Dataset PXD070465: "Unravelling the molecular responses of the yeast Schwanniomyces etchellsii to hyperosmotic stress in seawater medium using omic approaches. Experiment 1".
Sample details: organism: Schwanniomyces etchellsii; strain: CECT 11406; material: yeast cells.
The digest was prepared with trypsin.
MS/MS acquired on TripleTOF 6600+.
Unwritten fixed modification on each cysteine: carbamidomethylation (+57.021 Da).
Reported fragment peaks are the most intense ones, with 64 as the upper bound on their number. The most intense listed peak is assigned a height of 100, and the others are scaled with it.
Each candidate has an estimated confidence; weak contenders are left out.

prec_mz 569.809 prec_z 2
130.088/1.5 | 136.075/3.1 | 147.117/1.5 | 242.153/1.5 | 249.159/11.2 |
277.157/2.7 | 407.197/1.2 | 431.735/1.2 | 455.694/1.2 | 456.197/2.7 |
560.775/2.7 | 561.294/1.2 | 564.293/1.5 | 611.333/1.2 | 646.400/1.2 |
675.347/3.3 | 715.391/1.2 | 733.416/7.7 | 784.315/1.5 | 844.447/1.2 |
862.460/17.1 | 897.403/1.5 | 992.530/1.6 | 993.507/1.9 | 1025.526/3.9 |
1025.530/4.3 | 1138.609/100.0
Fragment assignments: 646.400: y5 | 733.416: y6 | 862.460: y7 | 431.735: y7²⁺ | 1025.526: y8 | 277.157: b2 | 130.088: y1-NH3 | 844.447: y7-H2O | 249.159: a2 | 561.294: prec-NH3²⁺ | 1138.609: prec | 136.075: Imm-Y
Rank 1: LYESTRLEK (0.99)
Calculated monoisotopic mass: 1137.6030 Da